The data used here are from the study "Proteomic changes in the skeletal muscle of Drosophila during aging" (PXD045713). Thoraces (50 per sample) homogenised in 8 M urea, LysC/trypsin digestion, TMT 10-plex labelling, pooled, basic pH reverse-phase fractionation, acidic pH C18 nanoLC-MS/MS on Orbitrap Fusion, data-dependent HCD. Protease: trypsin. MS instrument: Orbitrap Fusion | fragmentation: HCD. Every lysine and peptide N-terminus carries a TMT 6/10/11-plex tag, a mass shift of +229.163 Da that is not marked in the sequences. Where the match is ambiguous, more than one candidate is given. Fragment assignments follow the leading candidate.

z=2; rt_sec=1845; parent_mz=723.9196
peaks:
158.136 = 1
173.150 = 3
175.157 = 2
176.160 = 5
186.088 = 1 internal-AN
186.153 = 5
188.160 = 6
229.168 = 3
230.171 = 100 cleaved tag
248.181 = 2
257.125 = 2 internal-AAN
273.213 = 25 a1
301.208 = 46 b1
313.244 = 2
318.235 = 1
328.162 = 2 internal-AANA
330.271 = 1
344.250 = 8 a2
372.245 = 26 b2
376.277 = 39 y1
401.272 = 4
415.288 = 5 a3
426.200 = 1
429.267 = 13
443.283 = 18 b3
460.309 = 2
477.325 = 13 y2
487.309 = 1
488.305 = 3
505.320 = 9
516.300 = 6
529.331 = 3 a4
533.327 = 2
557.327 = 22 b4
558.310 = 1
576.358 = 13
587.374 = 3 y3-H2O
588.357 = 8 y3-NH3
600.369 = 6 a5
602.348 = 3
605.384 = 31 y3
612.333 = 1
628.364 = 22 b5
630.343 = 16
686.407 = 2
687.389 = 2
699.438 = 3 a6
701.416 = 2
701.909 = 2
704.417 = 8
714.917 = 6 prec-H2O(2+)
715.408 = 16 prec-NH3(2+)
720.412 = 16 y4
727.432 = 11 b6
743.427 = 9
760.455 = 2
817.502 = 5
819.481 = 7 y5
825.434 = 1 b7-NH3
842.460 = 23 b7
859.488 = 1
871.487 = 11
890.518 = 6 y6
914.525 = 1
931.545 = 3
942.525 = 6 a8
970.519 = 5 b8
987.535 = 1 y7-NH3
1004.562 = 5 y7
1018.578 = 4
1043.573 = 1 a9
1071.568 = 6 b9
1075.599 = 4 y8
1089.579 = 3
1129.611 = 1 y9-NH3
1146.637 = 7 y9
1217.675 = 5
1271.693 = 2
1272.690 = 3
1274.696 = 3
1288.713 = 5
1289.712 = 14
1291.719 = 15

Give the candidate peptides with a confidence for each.
AAANAVDQTK (99%)

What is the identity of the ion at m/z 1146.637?
m/z: 1146.637 | Ion: y9 | Description: the last 9 residues (AANAVDQTK), charge 1+

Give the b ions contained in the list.
b1, b2, b3, b4, b5, b6, b7, b8 and b9.

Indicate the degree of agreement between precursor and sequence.
The error is +0.2 ppm, given a calculated m/z of 723.9195.